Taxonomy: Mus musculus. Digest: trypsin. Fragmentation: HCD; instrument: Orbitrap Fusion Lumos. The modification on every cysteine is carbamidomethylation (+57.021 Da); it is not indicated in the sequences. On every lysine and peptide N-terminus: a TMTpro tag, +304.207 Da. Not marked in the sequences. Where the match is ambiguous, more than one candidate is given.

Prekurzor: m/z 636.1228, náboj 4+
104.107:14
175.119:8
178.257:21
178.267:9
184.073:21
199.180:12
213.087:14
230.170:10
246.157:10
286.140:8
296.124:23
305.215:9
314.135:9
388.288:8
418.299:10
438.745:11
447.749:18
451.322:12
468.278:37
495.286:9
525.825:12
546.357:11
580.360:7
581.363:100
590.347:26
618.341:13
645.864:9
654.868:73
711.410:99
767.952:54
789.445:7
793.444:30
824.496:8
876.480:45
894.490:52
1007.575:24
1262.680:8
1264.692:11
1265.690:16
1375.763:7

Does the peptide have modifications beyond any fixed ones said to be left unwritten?
No modifications to list.

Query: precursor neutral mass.
The calculation (m/z − 1.00728) × 4 returns 2540.462 Da.

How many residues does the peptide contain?
Residues: 16.

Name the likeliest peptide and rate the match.
YLPDTLLLEECGLLRK, probability 99%

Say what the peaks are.
int(PD) 213.087
int(PDT-H2O) 296.124
intact tag 305.215
int(PDT) 314.135
y1 451.322
b1 468.278
y6++ 525.825
b2 581.363
y7++ 590.347
y8-H2O++ 645.864
y8++ 654.868
y9++ 711.410
y10++ 767.952
b4 793.444
y11++ 824.496
b5-H2O 876.480
b5 894.490
b6 1007.575